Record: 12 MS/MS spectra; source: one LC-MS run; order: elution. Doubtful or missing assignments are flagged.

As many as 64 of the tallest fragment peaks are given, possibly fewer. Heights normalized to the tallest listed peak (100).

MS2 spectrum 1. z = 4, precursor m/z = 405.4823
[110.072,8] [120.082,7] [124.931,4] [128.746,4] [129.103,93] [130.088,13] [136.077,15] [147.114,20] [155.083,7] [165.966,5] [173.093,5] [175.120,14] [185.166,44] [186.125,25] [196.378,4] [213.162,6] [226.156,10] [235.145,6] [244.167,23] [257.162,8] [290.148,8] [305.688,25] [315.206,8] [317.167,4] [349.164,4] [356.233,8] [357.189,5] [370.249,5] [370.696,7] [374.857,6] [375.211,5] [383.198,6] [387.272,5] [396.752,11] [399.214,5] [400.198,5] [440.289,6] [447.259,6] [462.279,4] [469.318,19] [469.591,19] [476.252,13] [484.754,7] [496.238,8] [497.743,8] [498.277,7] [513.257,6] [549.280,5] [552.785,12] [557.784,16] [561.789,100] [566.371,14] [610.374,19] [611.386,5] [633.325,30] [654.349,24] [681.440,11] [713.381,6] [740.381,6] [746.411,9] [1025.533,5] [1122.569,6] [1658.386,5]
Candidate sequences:
1. VLVGKPGLDGHDRGAK - 0.90
Theoretical neutral mass: 1617.8951 Da | Mass error: +3.1 ppm | Species: Acididesulfobacillus acetoxydans
What each peak is:
110.072 → immonium H
129.103 → y1-H2O
130.088 → y1-NH3
147.114 → y1
185.166 → a2
213.162 → b2
370.696 → y7(2+)
374.857 → y11(3+)
383.198 → internal-PGLD
400.198 → internal-DRGA
469.591 → y14(3+)
484.754 → y9(2+)
513.257 → y10(2+)
552.785 → y11-H2O(2+)
561.789 → y11(2+)
654.349 → y13(2+)
740.381 → y7
1025.533 → y10
1122.569 → y11
Probably mixed in: KAGIPVPK (2+, m/z 405.27): y2 244.167, b3 257.162, b4 370.249, y4 440.289, b6 566.371

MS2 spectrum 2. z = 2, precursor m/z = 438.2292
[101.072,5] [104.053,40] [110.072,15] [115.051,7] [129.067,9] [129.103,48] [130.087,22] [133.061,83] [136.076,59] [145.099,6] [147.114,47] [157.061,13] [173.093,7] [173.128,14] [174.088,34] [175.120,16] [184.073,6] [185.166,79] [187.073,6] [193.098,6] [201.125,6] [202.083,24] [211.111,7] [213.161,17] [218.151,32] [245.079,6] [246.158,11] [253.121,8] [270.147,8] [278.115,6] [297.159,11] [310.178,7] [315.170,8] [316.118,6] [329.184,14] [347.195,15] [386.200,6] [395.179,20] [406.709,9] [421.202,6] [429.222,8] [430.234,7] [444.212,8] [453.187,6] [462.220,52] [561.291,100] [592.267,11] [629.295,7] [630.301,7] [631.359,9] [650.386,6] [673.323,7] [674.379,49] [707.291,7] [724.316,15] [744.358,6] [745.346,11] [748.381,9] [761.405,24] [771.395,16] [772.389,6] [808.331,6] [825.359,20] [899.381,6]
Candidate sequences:
1. NSLVDEAK - 0.99
Theoretical neutral mass: 874.4396 Da | Mass error: +4.8 ppm | Species: Acididesulfobacillus acetoxydans
What each peak is:
129.103 → y1-H2O
130.087 → y1-NH3
147.114 → y1
174.088 → a2
184.073 → b2-H2O
201.125 → y2-NH3
202.083 → b2
218.151 → y2
297.159 → b3-H2O
315.170 → b3
316.118 → internal-DEA
329.184 → y3-H2O
347.195 → y3
429.222 → precursor-H2O(2+)
444.212 → y4-H2O
462.220 → y4
561.291 → y5
674.379 → y6
761.405 → y7

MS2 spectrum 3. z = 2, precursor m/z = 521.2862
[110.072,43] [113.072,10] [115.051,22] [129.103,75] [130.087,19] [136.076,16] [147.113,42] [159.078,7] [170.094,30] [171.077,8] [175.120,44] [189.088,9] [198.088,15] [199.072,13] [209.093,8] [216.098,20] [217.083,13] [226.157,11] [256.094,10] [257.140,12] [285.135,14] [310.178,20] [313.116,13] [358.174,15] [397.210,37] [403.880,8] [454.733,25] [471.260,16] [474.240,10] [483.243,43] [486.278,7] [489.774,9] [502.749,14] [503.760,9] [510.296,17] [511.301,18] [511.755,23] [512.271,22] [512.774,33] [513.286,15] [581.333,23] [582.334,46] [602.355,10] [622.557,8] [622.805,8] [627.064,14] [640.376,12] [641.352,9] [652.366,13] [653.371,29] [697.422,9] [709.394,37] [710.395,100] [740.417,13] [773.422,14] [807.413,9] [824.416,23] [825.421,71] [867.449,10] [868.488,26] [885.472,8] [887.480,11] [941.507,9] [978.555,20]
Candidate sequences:
1. HFSLRPER - 0.80
2. none of these - 0.20
What each peak is:
110.072 → immonium H
175.120 → y1
257.140 → a2
285.135 → b2
512.271 → precursor-H2O(2+)
512.774 → precursor-NH3(2+)
641.352 → b5
653.371 → y5-NH3
740.417 → y6-NH3
867.449 → b7
887.480 → y7-NH3
Probably mixed in: GGTDGAALSYK (2+, m/z 520.26): b2 115.051, y1 147.113, b3 216.098, y2 310.178, y3 397.210, y4 510.296, y5 581.333, y6 652.366, y8 824.416

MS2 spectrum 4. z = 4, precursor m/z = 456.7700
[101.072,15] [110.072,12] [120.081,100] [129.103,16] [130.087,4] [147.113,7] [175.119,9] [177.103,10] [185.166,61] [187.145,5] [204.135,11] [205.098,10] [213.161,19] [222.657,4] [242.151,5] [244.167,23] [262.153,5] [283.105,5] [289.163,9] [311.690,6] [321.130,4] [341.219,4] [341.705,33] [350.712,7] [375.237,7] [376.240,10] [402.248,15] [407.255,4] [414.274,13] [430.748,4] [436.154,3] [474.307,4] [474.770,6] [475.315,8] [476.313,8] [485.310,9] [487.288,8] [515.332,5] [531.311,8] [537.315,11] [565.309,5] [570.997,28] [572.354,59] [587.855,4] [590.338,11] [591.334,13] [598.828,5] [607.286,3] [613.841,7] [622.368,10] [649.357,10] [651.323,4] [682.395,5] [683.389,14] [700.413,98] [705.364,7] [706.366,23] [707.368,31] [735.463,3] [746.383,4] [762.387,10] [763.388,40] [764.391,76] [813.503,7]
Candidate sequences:
1. ITYRADKAGIIHAPIGK - 0.90
Theoretical neutral mass: 1823.0418 Da | Mass error: +5.0 ppm | Species: Acididesulfobacillus acetoxydans
What each peak is:
110.072 → immonium H
129.103 → y1-H2O
130.087 → y1-NH3
147.113 → y1
187.145 → a2
204.135 → y2
311.690 → y6(2+)
414.274 → y4
485.310 → y5
537.315 → y15(3+)
570.997 → y16(3+)
622.368 → y6
735.463 → y7
Probably mixed in: VIQGIINR (2+, m/z 456.79): y1 175.119, b2 213.161, y2 289.163, b3 341.219, y3 402.248, y4 515.332, y5 572.354, y6 700.413, y7 813.503

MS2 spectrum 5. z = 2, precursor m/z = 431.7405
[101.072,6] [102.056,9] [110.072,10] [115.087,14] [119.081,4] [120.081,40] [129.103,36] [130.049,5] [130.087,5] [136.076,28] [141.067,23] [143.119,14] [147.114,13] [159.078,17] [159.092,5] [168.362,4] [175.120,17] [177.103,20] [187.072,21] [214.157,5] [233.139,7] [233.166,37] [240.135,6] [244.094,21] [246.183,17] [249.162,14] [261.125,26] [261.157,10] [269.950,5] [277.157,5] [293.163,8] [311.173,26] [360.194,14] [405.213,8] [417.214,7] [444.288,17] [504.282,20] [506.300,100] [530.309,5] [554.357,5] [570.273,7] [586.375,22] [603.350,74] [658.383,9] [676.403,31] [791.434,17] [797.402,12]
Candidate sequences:
1. ADGIPYVK - 0.99
Theoretical neutral mass: 861.4596 Da | Mass error: +7.9 ppm | Species: Acididesulfobacillus acetoxydans
What each peak is:
129.103 → y1-H2O
130.087 → y1-NH3
136.076 → immonium Y
147.114 → y1
159.078 → a2
187.072 → b2
244.094 → b3
246.183 → y2
360.194 → internal-PYV
506.300 → y4
676.403 → y6
791.434 → y7

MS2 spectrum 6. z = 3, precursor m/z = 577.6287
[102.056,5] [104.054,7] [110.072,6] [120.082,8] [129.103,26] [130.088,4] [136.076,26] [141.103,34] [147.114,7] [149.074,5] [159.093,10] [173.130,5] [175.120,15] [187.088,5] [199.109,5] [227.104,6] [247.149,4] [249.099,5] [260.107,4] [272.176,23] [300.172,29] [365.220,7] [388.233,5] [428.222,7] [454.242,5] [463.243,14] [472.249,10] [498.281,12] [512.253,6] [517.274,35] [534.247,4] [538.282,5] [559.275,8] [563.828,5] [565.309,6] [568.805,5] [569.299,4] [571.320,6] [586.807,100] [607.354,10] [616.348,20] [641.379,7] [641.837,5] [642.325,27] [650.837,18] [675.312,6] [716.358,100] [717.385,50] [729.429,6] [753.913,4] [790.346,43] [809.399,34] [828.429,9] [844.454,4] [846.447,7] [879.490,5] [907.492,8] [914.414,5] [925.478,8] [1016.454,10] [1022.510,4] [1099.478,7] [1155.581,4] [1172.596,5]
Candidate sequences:
1. IWMQPGSESAEAIRR - 0.99
Theoretical neutral mass: 1729.8570 Da | Mass error: +4.2 ppm | Species: Acididesulfobacillus acetoxydans
What each peak is:
102.056 → immonium E
104.054 → immonium M
159.093 → immonium W
175.120 → y1
260.107 → internal-MQ
272.176 → a2
300.172 → b2
538.282 → y10(2+)
559.275 → b4
586.807 → y11(2+)
641.837 → y12-H2O(2+)
642.325 → y12-NH3(2+)
650.837 → y12(2+)
716.358 → y13(2+)
809.399 → y14(2+)
1016.454 → b9
1155.581 → y11-NH3
1172.596 → y11
Probably mixed in: KYGYYDPETVENVR (3+, m/z 578.28): y3 388.233, b4 512.253, y4 517.274, y5 616.348, b5 675.312, b6 790.346

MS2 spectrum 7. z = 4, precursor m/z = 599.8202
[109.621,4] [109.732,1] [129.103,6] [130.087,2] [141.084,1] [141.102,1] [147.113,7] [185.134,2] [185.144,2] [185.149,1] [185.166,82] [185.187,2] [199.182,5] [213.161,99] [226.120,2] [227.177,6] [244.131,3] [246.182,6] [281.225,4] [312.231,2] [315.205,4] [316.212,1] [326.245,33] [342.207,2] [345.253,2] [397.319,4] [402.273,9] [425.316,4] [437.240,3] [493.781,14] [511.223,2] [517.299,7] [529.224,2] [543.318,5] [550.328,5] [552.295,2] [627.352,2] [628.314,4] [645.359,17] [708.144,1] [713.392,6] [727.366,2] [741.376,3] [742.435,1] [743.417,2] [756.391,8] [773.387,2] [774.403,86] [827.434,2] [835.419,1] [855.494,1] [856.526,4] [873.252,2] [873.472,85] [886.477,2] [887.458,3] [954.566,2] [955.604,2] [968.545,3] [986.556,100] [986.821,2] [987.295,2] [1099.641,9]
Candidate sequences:
1. KIIGDESPMTARPADSLAPGLEK - 0.90
Theoretical neutral mass: 2395.2417 Da | Mass error: +4.2 ppm | Species: Acididesulfobacillus acetoxydans
What each peak is:
129.103 → y1-H2O
130.087 → y1-NH3
147.113 → y1
543.318 → y5
627.352 → y12(2+)
713.392 → y14(2+)
827.434 → y16(2+)
835.419 → b16(2+)
Probably mixed in: VLLVEQDGVVK (2+, m/z 599.86): b2 213.161, y2 246.182, b3 326.245, y3 345.253, y4 402.273, b4 425.316, y5 517.299, y6 645.359, y7 774.403, y8 873.472, y9 986.556, y10 1099.641

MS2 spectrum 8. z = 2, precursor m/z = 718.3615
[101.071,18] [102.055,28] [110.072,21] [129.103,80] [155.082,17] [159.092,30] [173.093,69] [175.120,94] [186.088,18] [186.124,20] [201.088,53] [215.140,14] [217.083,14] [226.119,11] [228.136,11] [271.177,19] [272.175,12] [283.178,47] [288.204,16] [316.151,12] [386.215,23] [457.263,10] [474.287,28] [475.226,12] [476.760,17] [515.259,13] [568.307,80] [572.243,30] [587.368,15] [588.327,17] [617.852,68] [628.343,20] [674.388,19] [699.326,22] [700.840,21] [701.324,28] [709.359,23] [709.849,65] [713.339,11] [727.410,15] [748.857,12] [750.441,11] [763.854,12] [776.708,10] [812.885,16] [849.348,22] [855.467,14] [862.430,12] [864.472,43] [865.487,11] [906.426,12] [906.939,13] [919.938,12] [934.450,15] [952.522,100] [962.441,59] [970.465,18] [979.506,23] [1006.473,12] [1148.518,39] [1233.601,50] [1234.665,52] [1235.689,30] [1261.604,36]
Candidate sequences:
1. GQDRDNYIWIR - 0.99
Theoretical neutral mass: 1434.7004 Da | Mass error: +5.6 ppm | Species: Acididesulfobacillus acetoxydans
What each peak is:
101.071 → immonium Q
159.092 → immonium W
175.120 → y1
186.088 → b2
271.177 → y2-NH3
288.204 → y2
457.263 → y3-NH3
474.287 → y3
568.307 → y8(2+)
572.243 → b5
587.368 → y4
709.359 → precursor-H2O(2+)
709.849 → precursor-NH3(2+)
750.441 → y5
849.348 → b7
864.472 → y6
962.441 → b8
979.506 → y7
1148.518 → b9
1233.601 → y9-NH3
1261.604 → b10
Probably mixed in: AETDVVTISHHHFDHDAVQVLPGKPQVIEGPGR (5+, m/z 717.97): b2 201.088, y4 386.215, y5 515.259, y6 628.343, y7 727.410, y8 855.467, y9 952.522

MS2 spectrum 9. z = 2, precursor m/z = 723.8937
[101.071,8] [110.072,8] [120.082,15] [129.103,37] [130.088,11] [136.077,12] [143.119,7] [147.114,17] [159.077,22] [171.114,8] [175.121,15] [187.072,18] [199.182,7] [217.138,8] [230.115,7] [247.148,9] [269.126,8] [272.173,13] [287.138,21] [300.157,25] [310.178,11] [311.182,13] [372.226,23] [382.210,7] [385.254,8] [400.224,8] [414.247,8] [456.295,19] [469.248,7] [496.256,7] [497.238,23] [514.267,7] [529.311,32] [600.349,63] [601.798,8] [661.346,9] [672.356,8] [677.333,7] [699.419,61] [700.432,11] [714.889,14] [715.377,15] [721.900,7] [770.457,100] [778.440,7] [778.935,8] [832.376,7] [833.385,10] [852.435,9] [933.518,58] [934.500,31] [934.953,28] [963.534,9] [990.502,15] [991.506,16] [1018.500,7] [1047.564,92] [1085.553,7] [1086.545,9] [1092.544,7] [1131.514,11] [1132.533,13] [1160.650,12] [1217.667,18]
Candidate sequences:
1. TGAGLNYAVAGSLPR - 0.99
Theoretical neutral mass: 1445.7627 Da | Mass error: +7.0 ppm | Species: Acididesulfobacillus acetoxydans
What each peak is:
136.077 → immonium Y
143.119 → internal-GL-CO
159.077 → b2
171.114 → internal-GL
175.121 → y1
230.115 → b3
269.126 → b4-H2O
272.173 → y2
287.138 → b4
372.226 → a5
382.210 → b5-H2O
385.254 → y3
400.224 → b5
496.256 → b6-H2O
497.238 → b6-NH3
514.267 → b6
529.311 → y5
600.349 → y6
677.333 → b7
699.419 → y7
714.889 → precursor-H2O(2+)
715.377 → precursor-NH3(2+)
770.457 → y8
933.518 → y9
1047.564 → y10
1160.650 → y11
1217.667 → y12

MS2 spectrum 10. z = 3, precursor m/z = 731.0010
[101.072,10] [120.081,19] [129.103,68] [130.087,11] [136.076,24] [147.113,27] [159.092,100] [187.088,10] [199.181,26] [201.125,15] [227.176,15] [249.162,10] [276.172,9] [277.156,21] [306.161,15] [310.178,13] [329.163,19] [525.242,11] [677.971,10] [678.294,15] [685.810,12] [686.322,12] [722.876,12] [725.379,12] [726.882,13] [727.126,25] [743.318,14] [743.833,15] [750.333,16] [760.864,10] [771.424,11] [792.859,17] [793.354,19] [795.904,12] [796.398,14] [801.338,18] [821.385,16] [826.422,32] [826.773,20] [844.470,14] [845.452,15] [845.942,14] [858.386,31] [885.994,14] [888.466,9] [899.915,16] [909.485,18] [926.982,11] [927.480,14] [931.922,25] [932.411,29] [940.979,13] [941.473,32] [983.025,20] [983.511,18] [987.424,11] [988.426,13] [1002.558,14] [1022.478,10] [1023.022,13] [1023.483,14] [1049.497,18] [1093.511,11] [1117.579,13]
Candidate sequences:
1. AAWFMVDNYAQQM(+15.99)SDRNK - 0.90
Theoretical neutral mass: 2189.9623 Da | Mass error: +8.6 ppm | Species: Acididesulfobacillus acetoxydans
What each peak is:
101.072 → immonium Q
120.081 → immonium F
129.103 → y1-H2O
130.087 → y1-NH3
136.076 → immonium Y
147.113 → y1
159.092 → immonium W
329.163 → b3
685.810 → y11(2+)
743.318 → y12(2+)
760.864 → y13-CH4SO(2+)
792.859 → y13(2+)
821.385 → b7
858.386 → y14(2+)
899.915 → y15-CH4SO(2+)
931.922 → y15(2+)
1022.478 → y8
1093.511 → y9

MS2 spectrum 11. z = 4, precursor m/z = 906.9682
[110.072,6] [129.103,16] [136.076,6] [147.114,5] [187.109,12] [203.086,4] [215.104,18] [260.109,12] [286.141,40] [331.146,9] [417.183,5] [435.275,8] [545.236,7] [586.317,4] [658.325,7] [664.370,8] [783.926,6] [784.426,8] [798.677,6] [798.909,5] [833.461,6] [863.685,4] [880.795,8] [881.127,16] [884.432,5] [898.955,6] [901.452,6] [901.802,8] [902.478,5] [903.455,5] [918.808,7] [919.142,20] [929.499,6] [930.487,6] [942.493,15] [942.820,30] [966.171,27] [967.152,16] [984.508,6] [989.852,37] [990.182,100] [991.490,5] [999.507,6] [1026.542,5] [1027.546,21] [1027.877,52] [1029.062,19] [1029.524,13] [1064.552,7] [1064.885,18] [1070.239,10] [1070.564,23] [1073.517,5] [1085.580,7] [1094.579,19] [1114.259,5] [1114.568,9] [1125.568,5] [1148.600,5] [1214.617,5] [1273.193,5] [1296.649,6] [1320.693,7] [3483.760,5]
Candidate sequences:
1. DVAMQIAAANPQYVSREDVPAEVLQHNKDIFR - 0.90
Theoretical neutral mass: 3623.8155 Da | Mass error: +7.8 ppm | Species: Acididesulfobacillus acetoxydans
What each peak is:
110.072 → immonium H
136.076 → immonium Y
187.109 → a2
215.104 → b2
286.141 → b3
331.146 → internal-AMQ
417.183 → b4
435.275 → y3
545.236 → b5
658.325 → b6
783.926 → y13(2+)
784.426 → y13(2+) 13C
833.461 → y14(2+)
880.795 → y22(3+)
881.127 → y22(3+) 13C
902.478 → precursor-H2O(4+)
918.808 → y23(3+)
919.142 → y23(3+) 13C
929.499 → y7
942.493 → y24(3+)
942.820 → y24(3+) 13C
966.171 → y25(3+)
989.852 → y26(3+)
990.182 → y26(3+) 13C
1027.546 → y27(3+)
1027.877 → y27(3+) 13C
1070.239 → y28(3+)
1320.693 → y22(2+)

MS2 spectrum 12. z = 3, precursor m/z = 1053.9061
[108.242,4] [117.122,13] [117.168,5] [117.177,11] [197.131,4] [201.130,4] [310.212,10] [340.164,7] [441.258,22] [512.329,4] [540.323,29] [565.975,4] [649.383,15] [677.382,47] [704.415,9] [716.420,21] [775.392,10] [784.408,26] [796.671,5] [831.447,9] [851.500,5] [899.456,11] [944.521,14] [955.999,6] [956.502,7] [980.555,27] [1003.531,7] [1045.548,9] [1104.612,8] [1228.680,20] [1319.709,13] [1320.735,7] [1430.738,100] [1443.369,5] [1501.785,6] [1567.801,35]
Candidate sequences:
1. TLARPQALEPNQPLSDTVGQVLDPIMSLR - 0.90
Theoretical neutral mass: 3158.6758 Da | Mass error: +6.5 ppm | Species: Acididesulfobacillus acetoxydans
What each peak is:
197.131 → b2-H2O
340.164 → internal-PNQ
649.383 → b6-H2O
716.420 → y6
831.447 → y7
851.500 → b8
944.521 → y8
980.555 → b9
1228.680 → y11
1319.709 → b12

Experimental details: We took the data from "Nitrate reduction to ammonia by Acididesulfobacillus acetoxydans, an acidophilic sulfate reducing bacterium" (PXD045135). This sample is of Acididesulfobacillus acetoxydans origin. Recorded for this sample: strain: DSM 29876; material: cells; medium: anoxic basal medium with glycerol and yeast extract; time: mid-exponential phase; treatment: nitrate as electron acceptor (20 mM nitrate). The proteins underwent trypsin digestion. Spectra from Orbitrap Exploris 480, fragmentation method HCD.